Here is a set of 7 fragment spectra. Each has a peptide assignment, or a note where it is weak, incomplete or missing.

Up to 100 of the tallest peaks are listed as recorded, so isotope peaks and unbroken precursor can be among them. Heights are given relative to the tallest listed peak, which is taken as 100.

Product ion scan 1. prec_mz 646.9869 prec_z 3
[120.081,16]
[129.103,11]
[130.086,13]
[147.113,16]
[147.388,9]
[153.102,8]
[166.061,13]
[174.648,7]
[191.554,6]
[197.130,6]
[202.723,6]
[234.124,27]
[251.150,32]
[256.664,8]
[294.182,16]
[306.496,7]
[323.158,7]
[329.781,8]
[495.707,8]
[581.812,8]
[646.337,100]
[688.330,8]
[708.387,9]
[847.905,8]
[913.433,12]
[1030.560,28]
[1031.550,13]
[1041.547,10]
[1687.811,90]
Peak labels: Imm-F 120.081; y(1)-H2O 129.103; y(1)-NH3 130.086; y(1) 147.113; b(2) 251.150; y(2) 294.182; y(6) 708.387; y(9) 1041.547; y(14) 1687.811
Peptide call: IHEDRMDSFVLAETFK at M+1
Posterior probability: 90%
Formula: C86H132N22O27S
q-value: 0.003
Taxon: Trichoplusia ni
Measured neutral mass: 1937.939 Da (M+1 peak)

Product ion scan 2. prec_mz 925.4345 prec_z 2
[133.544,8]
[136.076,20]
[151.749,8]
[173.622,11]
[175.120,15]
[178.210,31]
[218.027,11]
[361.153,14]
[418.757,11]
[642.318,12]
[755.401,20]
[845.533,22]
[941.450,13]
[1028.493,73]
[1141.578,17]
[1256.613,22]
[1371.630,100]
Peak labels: Imm-Y 136.076; y(1) 175.120; b(3)-H2O 361.153; y(5) 642.318; y(6) 755.401; y(8) 941.450; y(9) 1028.493; y(10) 1141.578; y(11) 1256.613; y(12) 1371.630
Peptide call: YTNVDDLSADIMQHAR at M+1
Posterior probability: 99%
Formula: C77H121N23O28S
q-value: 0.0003
Measured neutral mass: 1848.854 Da (M+1 peak)

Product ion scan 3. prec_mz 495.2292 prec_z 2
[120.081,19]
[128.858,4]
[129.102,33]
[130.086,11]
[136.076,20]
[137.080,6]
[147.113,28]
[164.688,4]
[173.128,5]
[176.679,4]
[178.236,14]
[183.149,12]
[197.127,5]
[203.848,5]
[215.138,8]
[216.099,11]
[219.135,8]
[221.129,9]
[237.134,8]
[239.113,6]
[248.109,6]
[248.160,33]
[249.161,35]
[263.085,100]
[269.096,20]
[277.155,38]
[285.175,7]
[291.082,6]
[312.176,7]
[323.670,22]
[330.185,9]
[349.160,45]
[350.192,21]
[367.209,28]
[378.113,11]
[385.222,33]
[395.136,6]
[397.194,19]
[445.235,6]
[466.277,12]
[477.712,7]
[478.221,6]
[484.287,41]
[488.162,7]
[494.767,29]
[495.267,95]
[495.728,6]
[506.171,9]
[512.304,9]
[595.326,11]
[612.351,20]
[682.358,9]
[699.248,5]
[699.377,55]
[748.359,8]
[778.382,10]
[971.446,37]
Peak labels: Imm-F 120.081; y(1)-H2O 129.102; y(1)-NH3 130.086; y(1) 147.113; int SQ 216.099; int VH 237.134; int HT 239.113; y(2) 248.160; a(2) 263.085; b(2) 291.082; y(6)++ 350.192; y(3)-H2O 367.209; b(3) 378.113; y(3) 385.222; y(4)-H2O 466.277; y(4) 484.287; b(4)-H2O 488.162; b(4) 506.171; y(5)-NH3 595.326; y(5) 612.351; y(6)-NH3 682.358; y(6) 699.377
Peptide call: C[Pyro-carbamidomethyl]FSQVHTK
Posterior probability: 75%
Measured neutral mass: 988.444 Da

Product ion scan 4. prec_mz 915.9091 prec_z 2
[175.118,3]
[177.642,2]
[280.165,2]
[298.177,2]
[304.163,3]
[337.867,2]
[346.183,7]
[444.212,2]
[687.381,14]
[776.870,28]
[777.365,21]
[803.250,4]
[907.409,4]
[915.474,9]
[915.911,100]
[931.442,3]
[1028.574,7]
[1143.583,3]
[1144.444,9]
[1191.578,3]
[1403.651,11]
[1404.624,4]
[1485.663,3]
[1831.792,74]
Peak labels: y(1) 175.118; y(3) 346.183; y(6) 687.381; b(7) 803.250; parent-NH3++ 907.409; parent++ 915.911; y(9) 1028.574; y(10) 1143.583; b(10) 1144.444; b(13) 1485.663
Peptide call: YDANSDDLIDVIEGNR and a sodium ion in place of a proton (+21.982 Da), position not fixed by the fragments
Posterior probability: 40%
Measured neutral mass: 1829.804 Da

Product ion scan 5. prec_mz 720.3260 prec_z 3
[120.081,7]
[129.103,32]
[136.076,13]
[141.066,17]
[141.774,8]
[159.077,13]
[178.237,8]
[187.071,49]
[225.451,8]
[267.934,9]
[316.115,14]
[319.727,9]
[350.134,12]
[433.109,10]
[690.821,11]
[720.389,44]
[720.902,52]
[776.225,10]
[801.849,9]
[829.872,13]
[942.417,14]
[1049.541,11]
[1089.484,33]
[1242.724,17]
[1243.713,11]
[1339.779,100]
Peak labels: Imm-F 120.081; y(1)-H2O 129.103; Imm-Y 136.076; a(2) 159.077; b(2) 187.071; b(3) 316.115; int AYD 350.134; y(11)++ 690.821; y(13)++ 829.872; y(8) 942.417; y(9) 1089.484
Peptide call: GEELAYDYKFDIEDDAHK at M+1
Posterior probability: 90%
Formula: C96H136N22O35
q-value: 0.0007
Measured neutral mass: 2157.956 Da (M+1 peak)

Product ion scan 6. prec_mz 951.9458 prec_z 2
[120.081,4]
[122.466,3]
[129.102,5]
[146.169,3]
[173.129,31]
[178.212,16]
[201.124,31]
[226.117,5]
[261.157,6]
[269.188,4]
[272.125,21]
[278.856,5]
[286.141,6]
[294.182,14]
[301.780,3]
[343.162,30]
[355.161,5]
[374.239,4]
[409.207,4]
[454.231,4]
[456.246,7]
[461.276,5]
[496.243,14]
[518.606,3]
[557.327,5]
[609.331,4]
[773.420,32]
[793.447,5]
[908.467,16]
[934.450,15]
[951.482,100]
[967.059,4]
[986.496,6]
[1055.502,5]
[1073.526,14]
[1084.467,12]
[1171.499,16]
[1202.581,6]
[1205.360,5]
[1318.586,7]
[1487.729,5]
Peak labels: Imm-F 120.081; y(1)-H2O 129.102; a(2) 173.129; b(2) 201.124; y(2) 261.157; int VDG 272.125; int DGL 286.141; y(3) 374.239; b(5)-H2O 454.231; y(4) 461.276; y(7) 773.420; y(10)-H3PO4 986.496; y(11)-H3PO4 1073.526; y(10) 1084.467; y(11) 1171.499; y(12) 1318.586
Peptide call: TVVDGLFSGSS[Phospho]PNTSLNK
Posterior probability: 80%
Also possible: TVVDGLFSGS[Phospho]SPNTSLNK (10%)
Taxon: Trichoplusia ni
Measured neutral mass: 1901.877 Da

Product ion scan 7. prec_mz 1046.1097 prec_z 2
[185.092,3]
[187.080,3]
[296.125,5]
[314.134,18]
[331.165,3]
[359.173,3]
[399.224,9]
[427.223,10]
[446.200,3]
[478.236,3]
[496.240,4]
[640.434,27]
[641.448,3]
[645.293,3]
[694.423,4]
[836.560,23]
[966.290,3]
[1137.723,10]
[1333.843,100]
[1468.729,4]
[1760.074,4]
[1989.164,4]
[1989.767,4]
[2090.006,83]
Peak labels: int PS 185.092; int PSE-H2O 296.125; int PSE 314.134; int STLP 399.224; y(6) 640.434; b(6) 645.293; y(8) 836.560; y(11) 1137.723; y(13) 1333.843; y(17) 1760.074
Peptide call: MSLPSEIPVSTLPVPILGLK
Posterior probability: 90%
Formula: C97H167N21O27S
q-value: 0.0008
Taxon: Trichoplusia ni
Measured neutral mass: 2090.205 Da

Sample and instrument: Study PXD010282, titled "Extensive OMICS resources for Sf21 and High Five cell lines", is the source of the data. The study's record names Spodoptera frugiperda and Trichoplusia ni. Digestion was done with trypsin. Charge deconvolution was applied to those fragments whose charge was readable.